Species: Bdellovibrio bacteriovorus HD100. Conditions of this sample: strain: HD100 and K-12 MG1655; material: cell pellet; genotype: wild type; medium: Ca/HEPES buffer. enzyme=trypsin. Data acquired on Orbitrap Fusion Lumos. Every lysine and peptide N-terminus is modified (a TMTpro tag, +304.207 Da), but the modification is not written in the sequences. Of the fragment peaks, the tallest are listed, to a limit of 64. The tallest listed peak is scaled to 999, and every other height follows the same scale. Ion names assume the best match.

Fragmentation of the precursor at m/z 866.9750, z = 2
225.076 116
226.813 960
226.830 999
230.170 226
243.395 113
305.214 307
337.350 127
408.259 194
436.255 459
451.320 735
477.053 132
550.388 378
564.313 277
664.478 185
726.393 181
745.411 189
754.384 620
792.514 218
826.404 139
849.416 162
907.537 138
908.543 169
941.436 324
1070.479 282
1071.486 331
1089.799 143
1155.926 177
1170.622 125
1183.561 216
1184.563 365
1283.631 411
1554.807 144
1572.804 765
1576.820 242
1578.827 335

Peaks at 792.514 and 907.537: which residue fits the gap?
It works out to 115.023, which fits aspartate (D) (residue mass 115.027).

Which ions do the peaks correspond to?
| m/z | ion |
|---|---|
| 451.320 | y1 |
| 436.255 | b1 |
| 550.388 | y2 |
| 1071.486 | b6 isotope |
| 941.436 | b5 |
| 305.214 | whole tag |
| 1070.479 | b6 |
| 564.313 | b2 |
| 792.514 | y4 |
| 1183.561 | b7 |
| 408.259 | a1 |
| 826.404 | b4 |
| 907.537 | y5 |

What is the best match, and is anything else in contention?
MQFDDELVK (near certain, 99%)

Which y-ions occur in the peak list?
y1, y2, y4 and y5.

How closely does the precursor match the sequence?
-0.5 ppm, based on a calculated m/z of 866.9754.

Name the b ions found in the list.
b1, b2, b4, b5, b6 and b7.